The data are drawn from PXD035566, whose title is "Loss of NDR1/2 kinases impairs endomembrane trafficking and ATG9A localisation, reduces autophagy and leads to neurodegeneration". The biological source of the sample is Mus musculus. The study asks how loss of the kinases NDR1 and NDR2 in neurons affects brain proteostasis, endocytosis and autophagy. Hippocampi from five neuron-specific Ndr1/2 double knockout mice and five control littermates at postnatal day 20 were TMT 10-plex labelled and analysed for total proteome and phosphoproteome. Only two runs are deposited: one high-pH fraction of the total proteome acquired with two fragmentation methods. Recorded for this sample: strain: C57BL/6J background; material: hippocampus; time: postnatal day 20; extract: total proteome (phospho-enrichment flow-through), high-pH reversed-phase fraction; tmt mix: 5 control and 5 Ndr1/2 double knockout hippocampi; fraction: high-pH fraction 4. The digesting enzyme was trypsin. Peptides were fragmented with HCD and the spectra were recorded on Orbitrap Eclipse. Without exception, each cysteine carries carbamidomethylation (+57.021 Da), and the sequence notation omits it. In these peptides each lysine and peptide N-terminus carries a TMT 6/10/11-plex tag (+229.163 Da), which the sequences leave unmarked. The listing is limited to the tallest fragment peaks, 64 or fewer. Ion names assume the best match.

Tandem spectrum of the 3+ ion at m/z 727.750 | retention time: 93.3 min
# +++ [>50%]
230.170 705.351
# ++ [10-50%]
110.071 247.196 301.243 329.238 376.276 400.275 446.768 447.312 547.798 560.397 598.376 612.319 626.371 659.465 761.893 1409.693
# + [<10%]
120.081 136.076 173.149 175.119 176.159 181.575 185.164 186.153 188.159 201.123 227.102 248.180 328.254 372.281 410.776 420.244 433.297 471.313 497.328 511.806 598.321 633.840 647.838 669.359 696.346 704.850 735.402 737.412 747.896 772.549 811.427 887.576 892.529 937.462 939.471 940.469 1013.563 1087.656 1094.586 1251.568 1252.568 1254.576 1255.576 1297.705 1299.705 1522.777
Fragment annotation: 230.170 whole tag | 376.276 y1 | 420.244 b1 | 446.768 b3++ | 447.312 y2 | 547.798 b5++ | 560.397 y3 | 612.319 b6++ | 647.838 b7++ | 659.465 y4 | 696.346 b8-H2O++ | 705.351 b8++ | 761.893 b9++ | 772.549 y5 | 811.427 b10++ | 887.576 y6 | 892.529 b3 | 1087.656 y8 | 1094.586 b5 | 1409.693 b8 | 1522.777 b9
Best match: W(+3.99)KDSDEADLVLAK
ID confidence: probable
Modifications: oxidation to kynurenine on W1
Formula: C89[13C]12H164N19[15N]3O30
Calculated mass: 2180.2297 Da
Share of listed intensity explained: 58%
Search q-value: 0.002
Protein match: Chromobox protein homolog 3 (Cbx3, P23198)
Protein positions: 142-154
Neutral mass: 2180.228 Da